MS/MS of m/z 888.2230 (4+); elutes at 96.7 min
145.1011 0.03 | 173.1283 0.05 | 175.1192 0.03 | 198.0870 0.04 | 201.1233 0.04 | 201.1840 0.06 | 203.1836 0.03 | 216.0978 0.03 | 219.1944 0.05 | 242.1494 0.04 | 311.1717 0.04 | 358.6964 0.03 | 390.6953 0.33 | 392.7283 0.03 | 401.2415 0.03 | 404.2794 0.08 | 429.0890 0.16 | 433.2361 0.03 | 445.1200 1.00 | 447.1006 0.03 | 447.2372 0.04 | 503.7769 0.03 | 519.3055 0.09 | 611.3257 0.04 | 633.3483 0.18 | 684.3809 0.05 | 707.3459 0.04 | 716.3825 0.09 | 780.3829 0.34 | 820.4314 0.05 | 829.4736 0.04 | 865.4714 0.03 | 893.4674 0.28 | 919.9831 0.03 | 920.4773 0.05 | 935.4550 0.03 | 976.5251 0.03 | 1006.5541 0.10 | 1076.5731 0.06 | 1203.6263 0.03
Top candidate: [iTRAQ8plex]-VDNM[Oxidation]IIQSISLLDQLDK[iTRAQ8plex]DINTFSM[Oxidation]R
Certainty: 90%
Modifications: an iTRAQ 8-plex tag on the N-terminus, oxidation on M4, an iTRAQ 8-plex tag on K17 and oxidation on M24; Chemical formula: C139[13C]14H257N39[15N]2O50S2; Theoretical neutral mass: 3548.8680 Da; Explained intensity: 40%; Bond coverage: 8 of 24; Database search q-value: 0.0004; Measured neutral mass: 3548.863 Da
Assigned peaks: 175.1192: y1+, 401.2415: SISL internal, 404.2794: b1+, 519.3055: b2+, 633.3483: b3+, 684.3809: y9-CH4SO++, 707.3459: y6-CH4SO+, 716.3825: y9++, 780.3829: b4+, 820.4314: y7-CH4SO+, 829.4736: b5-CH4SO+, 865.4714: a5+, 893.4674: b5+, 935.4550: y8-CH4SO+, 1006.5541: b6+, 1203.6263: b8-H2O+

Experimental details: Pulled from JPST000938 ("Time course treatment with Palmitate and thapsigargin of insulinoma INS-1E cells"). Organism(s): Rattus rattus. The sample: material: INS-1E insulinoma cells; strain: INS-1E. The proteins underwent trypsin digestion. Setup: LTQ Orbitrap Velos, HCD.